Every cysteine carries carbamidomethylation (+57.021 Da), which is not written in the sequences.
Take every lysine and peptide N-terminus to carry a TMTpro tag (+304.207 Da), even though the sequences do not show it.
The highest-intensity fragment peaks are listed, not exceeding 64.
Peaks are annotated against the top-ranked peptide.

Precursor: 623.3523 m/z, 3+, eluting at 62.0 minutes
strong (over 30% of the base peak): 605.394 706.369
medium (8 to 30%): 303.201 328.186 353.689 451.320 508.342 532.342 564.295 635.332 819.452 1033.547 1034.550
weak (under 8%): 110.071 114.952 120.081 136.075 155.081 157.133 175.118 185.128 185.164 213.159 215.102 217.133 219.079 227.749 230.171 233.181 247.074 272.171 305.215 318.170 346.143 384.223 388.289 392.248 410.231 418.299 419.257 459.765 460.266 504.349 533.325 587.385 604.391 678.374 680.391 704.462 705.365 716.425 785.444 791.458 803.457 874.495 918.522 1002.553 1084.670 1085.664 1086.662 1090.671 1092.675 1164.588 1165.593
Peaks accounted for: {"155.081": "PG internal", "157.133": "AI-CO internal", "185.128": "AI internal", "185.164": "IV-CO internal", "213.159": "IV internal", "215.102": "VD internal", "219.079": "DM-CO internal", "247.074": "DM internal", "303.201": "y3++", "305.215": "tag ion", "328.186": "IVD internal", "346.143": "VDM internal", "392.248": "b1", "451.320": "y1", "508.342": "y2", "564.295": "b3", "587.385": "y3-H2O", "605.394": "y3", "635.332": "b4", "678.374": "a5", "704.462": "y4", "706.369": "b5", "791.458": "a6", "819.452": "b6", "918.522": "b7", "1033.547": "b8", "1034.550": "b8 M+1", "1164.588": "b9"}
Candidate: SGDAAIVDMVPGK (firm)
Modifications: only the fixed ones; Calculated monoisotopic mass: 1867.0370 Da; Error: -1.0 ppm; Intensity explained: 78%; Bond coverage: 11 of 12; Order taken from the database: G2-D3

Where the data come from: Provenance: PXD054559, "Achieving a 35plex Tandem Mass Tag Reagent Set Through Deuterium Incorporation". Origin (species): Homo sapiens. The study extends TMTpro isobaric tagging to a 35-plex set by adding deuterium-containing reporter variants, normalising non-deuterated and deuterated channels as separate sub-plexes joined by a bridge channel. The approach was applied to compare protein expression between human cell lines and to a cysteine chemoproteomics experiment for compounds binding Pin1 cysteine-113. Sample conditions: material: cells. Digestion of the proteins employed trypsin. Note that fragmentation was by HCD.